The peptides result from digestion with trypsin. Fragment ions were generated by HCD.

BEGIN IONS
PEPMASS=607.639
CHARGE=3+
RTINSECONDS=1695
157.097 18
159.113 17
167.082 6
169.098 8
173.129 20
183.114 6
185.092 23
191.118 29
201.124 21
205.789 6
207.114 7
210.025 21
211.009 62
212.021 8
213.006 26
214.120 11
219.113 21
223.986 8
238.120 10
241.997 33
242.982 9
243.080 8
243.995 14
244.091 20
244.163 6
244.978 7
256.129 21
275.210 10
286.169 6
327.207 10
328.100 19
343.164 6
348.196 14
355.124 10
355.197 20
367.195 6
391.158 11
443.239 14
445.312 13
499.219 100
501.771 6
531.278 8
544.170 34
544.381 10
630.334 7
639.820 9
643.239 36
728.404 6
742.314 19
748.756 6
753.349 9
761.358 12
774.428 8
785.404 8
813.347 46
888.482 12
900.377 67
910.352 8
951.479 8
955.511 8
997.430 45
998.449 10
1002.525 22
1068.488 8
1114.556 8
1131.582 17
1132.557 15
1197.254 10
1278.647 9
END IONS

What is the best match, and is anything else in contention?
#1 LSVNEFENNDDVGLKK | very high

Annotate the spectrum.
275.210 (y(2)) | 445.312 (y(4)) | 544.381 (y(5)) | 774.428 (y(7)) | 888.482 (y(8)) | 1002.525 (y(9)) | 501.771 (y(9)^2) | 1131.582 (y(10)) | 1278.647 (y(11)) | 639.820 (y(11)^2) | 761.358 (y(13)^2) | 201.124 (b(2)) | 1114.556 (y(10)-17) | 183.114 (b(2)-18) | 173.129 (a(2))

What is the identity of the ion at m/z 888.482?
The ion y(8) accounts for m/z 888.482: the last 8 residues (NDDVGLKK), charge 1+.

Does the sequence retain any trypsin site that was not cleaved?
The count is 1, after K15.

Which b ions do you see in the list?
b2.